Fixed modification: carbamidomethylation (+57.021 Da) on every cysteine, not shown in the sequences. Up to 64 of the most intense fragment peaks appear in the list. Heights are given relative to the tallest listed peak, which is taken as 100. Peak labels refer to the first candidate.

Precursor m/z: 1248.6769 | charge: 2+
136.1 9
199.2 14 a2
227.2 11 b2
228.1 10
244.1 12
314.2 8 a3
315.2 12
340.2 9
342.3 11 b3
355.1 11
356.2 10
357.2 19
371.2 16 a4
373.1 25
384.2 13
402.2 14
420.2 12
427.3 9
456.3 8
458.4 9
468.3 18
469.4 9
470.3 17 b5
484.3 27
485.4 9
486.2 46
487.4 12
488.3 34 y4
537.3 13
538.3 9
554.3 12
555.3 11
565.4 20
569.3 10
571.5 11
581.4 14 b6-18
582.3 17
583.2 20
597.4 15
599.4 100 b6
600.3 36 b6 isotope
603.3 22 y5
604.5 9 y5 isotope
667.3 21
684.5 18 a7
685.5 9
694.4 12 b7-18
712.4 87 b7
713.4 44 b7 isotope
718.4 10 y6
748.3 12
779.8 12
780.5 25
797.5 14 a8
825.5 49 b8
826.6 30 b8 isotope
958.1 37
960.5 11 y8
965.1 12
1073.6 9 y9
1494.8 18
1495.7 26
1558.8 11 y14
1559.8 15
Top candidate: IIDGAELLIPM(ox)AGLINKDDELAR
ID confidence: 99%
Mods: oxidation on M11 | Precursor error: +3.5 ppm | Intensity explained: 48% | Backbone bonds with an ion: 12 of 22

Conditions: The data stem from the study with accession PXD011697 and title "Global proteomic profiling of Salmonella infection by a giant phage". The sample comes from Salmonella phage SPN3US. The sample: material: cells; medium: M9CA medium with glucose. Protein digestion was performed with trypsin. Acquisition was done on Orbitrap Fusion Lumos. Fragments were measured at unit resolution, so match them within 0.5 m/z.